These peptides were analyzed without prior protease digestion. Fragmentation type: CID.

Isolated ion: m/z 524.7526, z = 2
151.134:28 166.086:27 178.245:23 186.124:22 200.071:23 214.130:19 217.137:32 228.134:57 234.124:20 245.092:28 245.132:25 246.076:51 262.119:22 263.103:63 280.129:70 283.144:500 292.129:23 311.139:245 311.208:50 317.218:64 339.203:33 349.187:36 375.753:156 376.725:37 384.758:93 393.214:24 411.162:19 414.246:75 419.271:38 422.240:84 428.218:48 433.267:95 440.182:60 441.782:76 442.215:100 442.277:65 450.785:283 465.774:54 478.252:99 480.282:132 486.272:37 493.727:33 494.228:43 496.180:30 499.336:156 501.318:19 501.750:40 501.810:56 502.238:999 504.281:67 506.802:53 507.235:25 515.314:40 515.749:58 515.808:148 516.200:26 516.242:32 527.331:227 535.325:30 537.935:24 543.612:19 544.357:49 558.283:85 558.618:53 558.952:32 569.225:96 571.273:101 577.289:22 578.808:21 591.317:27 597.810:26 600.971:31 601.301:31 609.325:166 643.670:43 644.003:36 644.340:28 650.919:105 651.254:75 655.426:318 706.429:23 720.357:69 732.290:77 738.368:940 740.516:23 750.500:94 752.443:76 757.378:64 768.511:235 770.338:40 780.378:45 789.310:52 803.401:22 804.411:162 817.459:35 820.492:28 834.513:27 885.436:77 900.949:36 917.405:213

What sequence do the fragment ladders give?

The precursor appears at m/z 524.7526 with charge 2+; its neutral mass is 1047.491 Da.

Take water plus a proton (19.018) as the start and read the y series from the C-terminus:
y? 317.218: +298.200 = a gap (residues unknown)
y? 480.282: +163.064 = Y
y? 609.325: +129.043 = E
y? 738.368: +129.043 = E
y? 885.436: +147.068 = F
Between the last y ion and the whole peptide (MH+): 163.06 = Y

Series: b; read from: N-terminus; start: a proton (1.007):
b2 311.139: +310.132 = possibly F + Y
b3 440.182: +129.043 = E
b4 569.225: +129.043 = E
b5 732.290: +163.065 = Y
b6 789.310: +57.020 = G
b7 917.405: +128.095 = K
Gap from the last b ion to MH+ - H2O: 113.08 = L/I

It matches YFEEYGKI, which is 1047.491 Da by calculation. The masses do not tell L from I, so that choice is not read from the ladders.

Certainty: secure
Peaks accounted for: 283.144 [a(2)]; 311.139 [b(2)]; 317.218 [y(3)]; 349.187 [internal YGK]; 440.182 [b(3)]; 480.282 [y(4)]; 515.749 [precursor-H2O++]; 516.242 [precursor-NH3++]; 569.225 [b(4)]; 591.317 [y(5)-H2O]; 609.325 [y(5)]; 720.357 [y(6)-H2O]; 732.290 [b(5)]; 738.368 [y(6)]; 789.310 [b(6)]; 885.436 [y(7)]; 917.405 [b(7)]
Probable second peptide in the scan: GRSLIKLNF, charge 2, m/z 524.32; its peaks: 166.086 [y(1)]; 214.130 [b(2)]; 280.129 [y(2)]; 393.214 [y(3)]; 414.246 [b(4)]; 527.331 [b(5)]; 655.426 [b(6)]; 768.511 [b(7)]; 834.513 [y(7)]